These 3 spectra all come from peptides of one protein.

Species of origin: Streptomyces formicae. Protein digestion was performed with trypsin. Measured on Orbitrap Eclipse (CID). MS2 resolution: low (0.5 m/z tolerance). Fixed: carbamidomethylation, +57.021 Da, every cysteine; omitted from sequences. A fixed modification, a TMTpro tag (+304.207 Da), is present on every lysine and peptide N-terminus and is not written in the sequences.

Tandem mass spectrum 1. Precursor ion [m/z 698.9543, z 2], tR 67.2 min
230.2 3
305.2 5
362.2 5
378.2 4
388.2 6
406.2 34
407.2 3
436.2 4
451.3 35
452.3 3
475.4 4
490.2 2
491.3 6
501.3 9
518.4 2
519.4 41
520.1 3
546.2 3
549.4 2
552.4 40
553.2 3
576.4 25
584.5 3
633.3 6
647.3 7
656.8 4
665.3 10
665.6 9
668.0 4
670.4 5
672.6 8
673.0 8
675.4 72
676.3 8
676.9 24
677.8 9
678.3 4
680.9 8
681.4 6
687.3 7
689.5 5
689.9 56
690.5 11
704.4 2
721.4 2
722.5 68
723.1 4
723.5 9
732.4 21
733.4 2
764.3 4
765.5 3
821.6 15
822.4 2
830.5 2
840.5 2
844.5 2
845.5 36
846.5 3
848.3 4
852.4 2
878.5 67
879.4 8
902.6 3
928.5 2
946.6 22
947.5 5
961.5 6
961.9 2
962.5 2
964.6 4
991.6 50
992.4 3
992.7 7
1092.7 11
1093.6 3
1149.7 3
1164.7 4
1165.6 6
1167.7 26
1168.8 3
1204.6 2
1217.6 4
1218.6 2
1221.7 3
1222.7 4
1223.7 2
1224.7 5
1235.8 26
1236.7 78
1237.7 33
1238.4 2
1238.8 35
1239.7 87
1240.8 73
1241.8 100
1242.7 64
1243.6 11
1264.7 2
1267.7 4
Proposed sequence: TIGVGLTK, almost certain
Interpreted peaks: 378.2 = a_1, 406.2 = b_1, 407.2 = b_1 iso1, 451.3 = y_1, 452.3 = y_1 iso1, 491.3 = a_2, 501.3 = b_2-H2O, 519.4 = b_2, 552.4 = y_2, 576.4 = b_3, 665.3 = y_3, 675.4 = b_4, 676.3 = b_4 iso1, 689.9 = precursor-H2O^2, 722.5 = y_4, 732.4 = b_5, 733.4 = b_5 iso1, 821.6 = y_5, 822.4 = y_5 iso1, 845.5 = b_6, 846.5 = b_6 iso1, 878.5 = y_6, 879.4 = y_6 iso1, 928.5 = b_7-H2O, 946.6 = b_7, 947.5 = b_7 iso1, 991.6 = y_7

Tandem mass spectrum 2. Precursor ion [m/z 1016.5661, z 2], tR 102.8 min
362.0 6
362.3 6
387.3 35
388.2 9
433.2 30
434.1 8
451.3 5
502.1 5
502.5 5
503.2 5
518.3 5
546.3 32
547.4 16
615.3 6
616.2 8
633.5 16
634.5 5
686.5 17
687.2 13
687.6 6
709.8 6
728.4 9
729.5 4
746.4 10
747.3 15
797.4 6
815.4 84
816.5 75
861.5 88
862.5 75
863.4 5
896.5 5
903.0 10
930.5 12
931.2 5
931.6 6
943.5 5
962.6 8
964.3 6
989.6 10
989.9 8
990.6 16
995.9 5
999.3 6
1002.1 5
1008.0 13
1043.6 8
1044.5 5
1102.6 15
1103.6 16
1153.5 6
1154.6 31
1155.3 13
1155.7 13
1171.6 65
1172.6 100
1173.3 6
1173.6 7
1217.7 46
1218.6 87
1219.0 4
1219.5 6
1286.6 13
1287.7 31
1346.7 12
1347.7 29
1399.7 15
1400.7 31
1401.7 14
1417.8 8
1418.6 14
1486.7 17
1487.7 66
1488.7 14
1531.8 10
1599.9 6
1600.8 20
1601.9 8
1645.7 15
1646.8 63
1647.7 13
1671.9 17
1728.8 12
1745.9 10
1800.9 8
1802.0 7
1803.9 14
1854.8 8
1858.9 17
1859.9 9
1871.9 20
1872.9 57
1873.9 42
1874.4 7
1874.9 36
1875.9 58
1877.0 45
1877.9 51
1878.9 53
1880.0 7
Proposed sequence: GALSLDQLDEALDVLR, almost certain
Interpreted peaks: 362.3 = b_1, 387.3 = y_3, 388.2 = y_3 iso1, 433.2 = b_2, 434.1 = b_2 iso1, 502.1 = y_4, 518.3 = a_3, 546.3 = b_3, 547.4 = b_3 iso1, 633.5 = b_4, 634.5 = b_4 iso1, 686.5 = y_6, 728.4 = b_5-H2O, 729.5 = b_5-H2O iso1, 746.4 = b_5, 797.4 = y_7-H2O, 815.4 = y_7, 861.5 = b_6, 930.5 = y_8, 989.6 = b_7, 1043.6 = y_9, 1044.5 = y_9 iso1, 1102.6 = b_8, 1153.5 = y_10-H2O, 1154.6 = y_10-NH3, 1171.6 = y_10, 1217.7 = b_9, 1286.6 = y_11, 1346.7 = b_10, 1399.7 = y_12, 1400.7 = b_11-NH3, 1401.7 = b_11-NH3 iso1, 1417.8 = b_11, 1486.7 = y_13, 1599.9 = y_14

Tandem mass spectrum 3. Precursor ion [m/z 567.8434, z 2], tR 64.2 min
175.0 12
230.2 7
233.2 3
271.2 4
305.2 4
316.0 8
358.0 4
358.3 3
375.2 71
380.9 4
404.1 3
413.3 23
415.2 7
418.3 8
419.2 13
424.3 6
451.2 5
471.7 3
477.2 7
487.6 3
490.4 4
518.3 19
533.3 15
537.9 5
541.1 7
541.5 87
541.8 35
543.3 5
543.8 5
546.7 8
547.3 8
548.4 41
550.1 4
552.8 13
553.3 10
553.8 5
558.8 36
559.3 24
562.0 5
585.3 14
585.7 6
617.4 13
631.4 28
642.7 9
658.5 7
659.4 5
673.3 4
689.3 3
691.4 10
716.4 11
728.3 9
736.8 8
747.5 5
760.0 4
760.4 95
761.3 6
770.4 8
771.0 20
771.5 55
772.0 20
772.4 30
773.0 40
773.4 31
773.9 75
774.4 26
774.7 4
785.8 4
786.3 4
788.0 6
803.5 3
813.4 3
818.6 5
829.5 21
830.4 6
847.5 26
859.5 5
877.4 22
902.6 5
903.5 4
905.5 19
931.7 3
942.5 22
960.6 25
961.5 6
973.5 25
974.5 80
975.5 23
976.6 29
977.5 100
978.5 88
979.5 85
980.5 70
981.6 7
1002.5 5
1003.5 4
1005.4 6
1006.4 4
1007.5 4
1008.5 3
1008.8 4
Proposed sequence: NVLESIR, almost certain
Interpreted peaks: 175.0 = y_1, 271.2 = y_2-NH3, 375.2 = y_3, 419.2 = b_1, 490.4 = a_2, 518.3 = b_2, 558.8 = precursor-H2O^2, 617.4 = y_5, 631.4 = b_3, 716.4 = y_6, 760.4 = b_4, 761.3 = b_4 iso1, 829.5 = b_5-H2O, 847.5 = b_5, 942.5 = b_6-H2O, 960.6 = b_6, 961.5 = b_6 iso1

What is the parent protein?
Fumarate hydratase class II (fumC, A0A291QF94).

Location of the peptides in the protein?
TIGVGLTK (286-293), NVLESIR (371-377), GALSLDQLDEALDVLR (451-466).

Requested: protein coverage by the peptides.
The covered part amounts to 31 of 470 residues (7%).